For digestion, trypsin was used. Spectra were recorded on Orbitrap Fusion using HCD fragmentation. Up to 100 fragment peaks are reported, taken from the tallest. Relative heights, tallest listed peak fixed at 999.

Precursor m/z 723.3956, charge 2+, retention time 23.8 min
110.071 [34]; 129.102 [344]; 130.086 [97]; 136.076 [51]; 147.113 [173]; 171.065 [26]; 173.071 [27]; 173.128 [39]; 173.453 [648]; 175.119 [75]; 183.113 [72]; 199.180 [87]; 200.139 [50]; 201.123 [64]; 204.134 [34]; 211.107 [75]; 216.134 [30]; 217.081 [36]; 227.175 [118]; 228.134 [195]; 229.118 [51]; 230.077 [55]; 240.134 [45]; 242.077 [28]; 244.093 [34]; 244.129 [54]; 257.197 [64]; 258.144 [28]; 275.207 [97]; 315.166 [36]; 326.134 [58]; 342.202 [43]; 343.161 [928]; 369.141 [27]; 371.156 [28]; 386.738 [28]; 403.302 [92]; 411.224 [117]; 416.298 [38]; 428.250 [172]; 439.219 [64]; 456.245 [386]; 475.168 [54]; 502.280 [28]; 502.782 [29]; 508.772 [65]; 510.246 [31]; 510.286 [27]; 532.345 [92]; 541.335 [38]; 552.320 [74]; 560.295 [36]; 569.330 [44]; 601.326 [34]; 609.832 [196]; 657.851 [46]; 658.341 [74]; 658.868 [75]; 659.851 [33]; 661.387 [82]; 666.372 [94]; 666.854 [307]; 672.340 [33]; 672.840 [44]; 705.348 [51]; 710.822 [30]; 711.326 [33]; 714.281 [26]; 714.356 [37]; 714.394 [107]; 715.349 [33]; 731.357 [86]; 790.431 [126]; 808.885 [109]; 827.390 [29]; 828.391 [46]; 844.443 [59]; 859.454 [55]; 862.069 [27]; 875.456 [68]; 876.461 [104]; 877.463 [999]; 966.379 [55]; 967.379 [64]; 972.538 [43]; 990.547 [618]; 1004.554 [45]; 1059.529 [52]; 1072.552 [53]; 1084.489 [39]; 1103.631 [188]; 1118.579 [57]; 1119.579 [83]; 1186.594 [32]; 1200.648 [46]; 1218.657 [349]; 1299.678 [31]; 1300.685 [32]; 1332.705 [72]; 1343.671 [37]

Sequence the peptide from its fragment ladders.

Precursor m/z 723.3956, charge 2+, neutral mass 1444.777 Da.

Beginning at water plus a proton (19.018), read the y ions from the C-terminus:
y1 147.113: +128.095 = K
y2 275.207: +128.094 = K
y3 403.302: +128.095 = K
y4 532.345: +129.043 = E
y5 661.387: +129.042 = E
y6 790.431: +129.044 = E
y7 877.463: +87.032 = S
y8 990.547: +113.084 = L/I
y9 1103.631: +113.084 = L/I
y10 1218.657: +115.026 = D
y11 1332.705: +114.048 = N
Gap from the last y ion to MH+: 113.08 = L/I

We read the b series from the N-terminus, starting from a proton (1.007):
b2 228.134: +227.127 = possibly A + R, or L/I + N, or Q + V
b3 343.161: +115.027 = D
b4 456.245: +113.084 = L/I
b5 569.330: +113.085 = L/I
b ion 1299.678: +730.348 = a gap (residues unknown)
MH+ minus water minus the last b ion: 128.10 = K

Record: peptide INDLISEEEKKK, matched; mass 1444.777 Da, calculated. Note that the steps do not separate L from I.

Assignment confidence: very strong
Peak labels:
y1-H2O: 129.102
y1-NH3: 130.086
y1: 147.113
internal-IS-CO: 173.128
internal-IS-H2O: 183.113
internal-LI-CO: 199.180
a2: 200.139
internal-IS: 201.123
b2-NH3: 211.107
internal-SE: 217.081
internal-LI: 227.175
b2: 228.134
internal-DL: 229.118
internal-ND: 230.077
internal-EK-H2O: 240.134
y2-H2O: 257.197
internal-EK: 258.144
y2: 275.207
a3: 315.166
b3-NH3: 326.134
internal-DLI: 342.202
b3: 343.161
y3: 403.302
a4: 428.250
b4-NH3: 439.219
b4: 456.245
internal-SEEE: 475.168
y4: 532.345
a5: 541.335
y9++: 552.320
b5: 569.330
y10++: 609.832
y11-H2O++: 657.851
y11-NH3++: 658.341
y5: 661.387
y11++: 666.854
prec-H2O++: 714.394
y6: 790.431
y7-H2O: 859.454
y7: 877.463
y8-H2O: 972.538
y8: 990.547
y9: 1103.631
y10-H2O: 1200.648
y10: 1218.657
b11: 1299.678
b11 M+1: 1300.685
y11: 1332.705